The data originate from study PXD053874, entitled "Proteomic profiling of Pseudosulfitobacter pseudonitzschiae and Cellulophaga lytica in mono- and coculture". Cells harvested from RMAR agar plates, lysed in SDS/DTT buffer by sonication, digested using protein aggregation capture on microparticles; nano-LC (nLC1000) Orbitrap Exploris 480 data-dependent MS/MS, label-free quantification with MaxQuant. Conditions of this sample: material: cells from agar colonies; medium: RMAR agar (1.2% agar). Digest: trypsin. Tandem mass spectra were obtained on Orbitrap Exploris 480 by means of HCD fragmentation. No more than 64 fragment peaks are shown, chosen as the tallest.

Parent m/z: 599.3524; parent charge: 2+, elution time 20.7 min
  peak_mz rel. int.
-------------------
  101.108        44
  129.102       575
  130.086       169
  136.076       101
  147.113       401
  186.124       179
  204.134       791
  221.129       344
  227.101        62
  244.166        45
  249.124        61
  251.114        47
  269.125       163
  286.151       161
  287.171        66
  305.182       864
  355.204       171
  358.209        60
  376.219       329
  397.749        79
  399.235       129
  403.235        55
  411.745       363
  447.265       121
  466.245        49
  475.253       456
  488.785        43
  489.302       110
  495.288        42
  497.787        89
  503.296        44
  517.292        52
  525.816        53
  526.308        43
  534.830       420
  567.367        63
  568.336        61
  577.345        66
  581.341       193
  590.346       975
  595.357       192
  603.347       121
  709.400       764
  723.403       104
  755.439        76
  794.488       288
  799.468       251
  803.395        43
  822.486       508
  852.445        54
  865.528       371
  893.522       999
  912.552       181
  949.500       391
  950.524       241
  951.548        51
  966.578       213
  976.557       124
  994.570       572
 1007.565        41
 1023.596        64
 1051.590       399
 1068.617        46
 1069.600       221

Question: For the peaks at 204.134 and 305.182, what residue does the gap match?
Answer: Observed 101.048, residue mass 101.048, matched to threonine (T).

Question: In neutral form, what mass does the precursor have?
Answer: Mass (neutral) 1196.690 Da, computed as (m/z − 1.00728) × 2.

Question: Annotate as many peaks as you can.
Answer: 147.11 [y1 +K], 204.13 [y2 +G], 305.18 [y3 +T], 376.22 [y4 +A], 489.30 [y5 +L], 603.35 [y6 +N], 799.47 [y8 +PV], 912.55 [y9 +L], 534.83 [y10(2+) +R], 286.15 [b2 +ER], 399.24 [b3 +L], 595.36 [b5 +PV], 709.40 [b6 +N], 355.20 [b6(2+)], 822.49 [b7 +L], 411.75 [b7(2+)], 893.52 [b8 +A], 447.27 [b8(2+)], 994.57 [b9 +T], 497.79 [b9(2+)], 1051.59 [b10 +G], 129.10 [y1-H2O], 130.09 [y1-NH3], 186.12 [y2-H2O], 287.17 [y3-H2O], 358.21 [y4-H2O], 269.13 [b2-NH3], 577.35 [b5-H2O], 403.24 [b7-NH3(2+)], 976.56 [b9-H2O], 488.79 [b9-H2O(2+)], 517.29 [b10-H2O(2+)], 794.49 [a7], 865.53 [a8], 966.58 [a9], 1023.60 [a10], 590.35 [prec-H2O(2+)], 101.11 [imm(K)]

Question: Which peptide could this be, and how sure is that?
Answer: ERLPVNLATGK - almost certain

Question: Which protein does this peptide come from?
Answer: Secretion system C-terminal sorting domain-containing protein (Celly_1734, F0RBD6, Cellulophaga lytica), residues 542 to 552.